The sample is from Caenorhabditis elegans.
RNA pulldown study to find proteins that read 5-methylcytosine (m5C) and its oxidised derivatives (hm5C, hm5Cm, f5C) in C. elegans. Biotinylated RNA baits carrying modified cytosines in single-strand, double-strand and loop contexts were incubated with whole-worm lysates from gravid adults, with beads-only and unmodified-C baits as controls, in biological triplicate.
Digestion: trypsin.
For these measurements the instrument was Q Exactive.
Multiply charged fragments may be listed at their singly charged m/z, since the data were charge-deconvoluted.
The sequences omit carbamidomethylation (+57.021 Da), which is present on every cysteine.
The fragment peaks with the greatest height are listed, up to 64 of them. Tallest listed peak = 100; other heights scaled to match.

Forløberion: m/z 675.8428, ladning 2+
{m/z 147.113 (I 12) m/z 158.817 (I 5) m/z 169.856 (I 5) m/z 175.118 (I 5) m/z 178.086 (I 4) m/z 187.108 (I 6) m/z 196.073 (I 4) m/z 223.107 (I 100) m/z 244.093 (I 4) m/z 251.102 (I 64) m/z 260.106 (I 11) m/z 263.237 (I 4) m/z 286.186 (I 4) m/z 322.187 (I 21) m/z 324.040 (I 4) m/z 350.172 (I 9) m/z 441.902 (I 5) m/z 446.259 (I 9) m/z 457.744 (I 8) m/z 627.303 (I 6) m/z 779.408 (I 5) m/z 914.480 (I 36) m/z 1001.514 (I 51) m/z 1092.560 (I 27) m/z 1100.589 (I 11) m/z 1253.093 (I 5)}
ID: SYVSPELEALDK - 0.90
Mods: none; Monoisotopic mass: 1349.6715 Da; Error: -0.3 ppm; Explained intensity: 72%; Cleavages seen: 5 of 11; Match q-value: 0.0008; Protein: Saccharopine dehydrogenase (aass-1, U4PFH6); Protein's organism: Caenorhabditis elegans; Termini: one end was not made by the enzyme
Peaks accounted for:
223.107: a2+
251.102: b2+
1001.514: y9+
914.480: y8+
147.113: y1+
1100.589: y10+
446.259: y4+
350.172: b3+
457.744: y8++
187.108: int. VS